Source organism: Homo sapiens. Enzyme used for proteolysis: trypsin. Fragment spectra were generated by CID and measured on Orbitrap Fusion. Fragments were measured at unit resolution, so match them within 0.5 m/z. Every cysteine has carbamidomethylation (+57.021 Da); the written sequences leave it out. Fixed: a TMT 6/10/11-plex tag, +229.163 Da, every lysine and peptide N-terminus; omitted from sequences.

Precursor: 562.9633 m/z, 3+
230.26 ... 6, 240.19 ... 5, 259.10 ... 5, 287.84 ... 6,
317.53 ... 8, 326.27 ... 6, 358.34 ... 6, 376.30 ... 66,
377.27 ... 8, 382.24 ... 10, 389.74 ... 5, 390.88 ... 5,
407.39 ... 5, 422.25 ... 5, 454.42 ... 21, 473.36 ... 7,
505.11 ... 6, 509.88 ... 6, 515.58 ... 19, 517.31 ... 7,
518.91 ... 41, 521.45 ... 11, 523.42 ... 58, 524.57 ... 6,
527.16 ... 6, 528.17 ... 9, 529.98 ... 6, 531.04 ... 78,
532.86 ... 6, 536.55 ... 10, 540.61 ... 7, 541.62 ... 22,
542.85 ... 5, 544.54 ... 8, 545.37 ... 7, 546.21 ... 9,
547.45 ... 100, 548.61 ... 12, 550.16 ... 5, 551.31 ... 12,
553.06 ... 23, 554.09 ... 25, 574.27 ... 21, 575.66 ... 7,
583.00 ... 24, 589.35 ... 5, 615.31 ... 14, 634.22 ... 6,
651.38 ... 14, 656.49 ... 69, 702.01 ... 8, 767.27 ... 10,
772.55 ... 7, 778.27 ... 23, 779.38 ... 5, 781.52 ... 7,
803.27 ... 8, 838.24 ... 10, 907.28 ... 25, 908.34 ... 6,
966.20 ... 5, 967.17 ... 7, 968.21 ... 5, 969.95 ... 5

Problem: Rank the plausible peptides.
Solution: QQEYEEQFK
Match probability: 99%

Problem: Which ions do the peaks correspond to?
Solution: y1 376.30, y2 523.42, y3 651.38, b3 615.31, b4 778.27, b4^2 389.74, b5 907.28, b5^2 454.42, b6^2 518.91, b7^2 583.00, b8^2 656.49, y1 M+1 377.27, y2 M+1 524.57, b4 M+1 779.38, b5 M+1 908.34